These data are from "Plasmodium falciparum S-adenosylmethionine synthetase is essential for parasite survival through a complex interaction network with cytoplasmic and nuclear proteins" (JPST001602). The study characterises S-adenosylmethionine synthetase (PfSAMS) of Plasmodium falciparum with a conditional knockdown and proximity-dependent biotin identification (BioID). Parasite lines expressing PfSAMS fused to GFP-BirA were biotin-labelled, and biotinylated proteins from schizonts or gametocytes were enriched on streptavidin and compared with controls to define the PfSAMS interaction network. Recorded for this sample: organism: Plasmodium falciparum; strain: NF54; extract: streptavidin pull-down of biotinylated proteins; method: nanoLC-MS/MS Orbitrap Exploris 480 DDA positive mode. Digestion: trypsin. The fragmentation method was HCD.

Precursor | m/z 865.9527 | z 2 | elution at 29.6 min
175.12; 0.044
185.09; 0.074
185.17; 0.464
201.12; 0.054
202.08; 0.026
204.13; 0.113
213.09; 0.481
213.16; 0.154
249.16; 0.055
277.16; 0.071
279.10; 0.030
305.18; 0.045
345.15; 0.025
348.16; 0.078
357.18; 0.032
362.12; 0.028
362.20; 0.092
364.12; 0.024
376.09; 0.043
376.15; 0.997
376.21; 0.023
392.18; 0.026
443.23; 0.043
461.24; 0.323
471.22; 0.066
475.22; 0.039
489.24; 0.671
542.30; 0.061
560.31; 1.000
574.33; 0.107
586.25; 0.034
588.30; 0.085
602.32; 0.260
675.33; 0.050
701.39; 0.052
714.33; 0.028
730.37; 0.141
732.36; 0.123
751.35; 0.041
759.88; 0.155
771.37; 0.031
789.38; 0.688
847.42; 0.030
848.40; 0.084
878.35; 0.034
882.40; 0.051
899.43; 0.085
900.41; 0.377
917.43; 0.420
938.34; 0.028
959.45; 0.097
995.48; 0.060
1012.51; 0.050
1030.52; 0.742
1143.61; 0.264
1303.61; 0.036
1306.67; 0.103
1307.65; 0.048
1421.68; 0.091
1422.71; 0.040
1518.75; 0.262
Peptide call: VIPDYIIQGGDPTGTGK 99%
Precursor mass error: +1.3 ppm; Intensity explained: 84%; Bonds covered: 13 of 16; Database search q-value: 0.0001; Observed mass: 1729.891 Da
Fragment annotation:
m/z 204.13: y2
m/z 305.18: y3
m/z 362.20: y4
m/z 560.31: y6
m/z 675.33: y7
m/z 732.36: y8
m/z 789.38: y9
m/z 917.43: y10
m/z 1030.52: y11
m/z 1143.61: y12
m/z 1306.67: y13
m/z 1421.68: y14
m/z 1518.75: y15
m/z 759.88: y15^2
m/z 213.16: b2
m/z 588.30: b5
m/z 701.39: b6
m/z 542.30: y6-18
m/z 771.37: y9-18
m/z 899.43: y10-18
m/z 900.41: y10-17
m/z 1012.51: y11-18
m/z 185.17: a2
m/z 185.09: internal PD-28
m/z 213.09: internal PD
m/z 249.16: internal YI-28
m/z 277.16: internal YI
m/z 279.10: internal DY
m/z 357.18: internal PTGT
m/z 376.15: internal PDY
m/z 489.24: internal IPDY
m/z 602.32: internal PDYII
m/z 730.37: internal PDYIIQ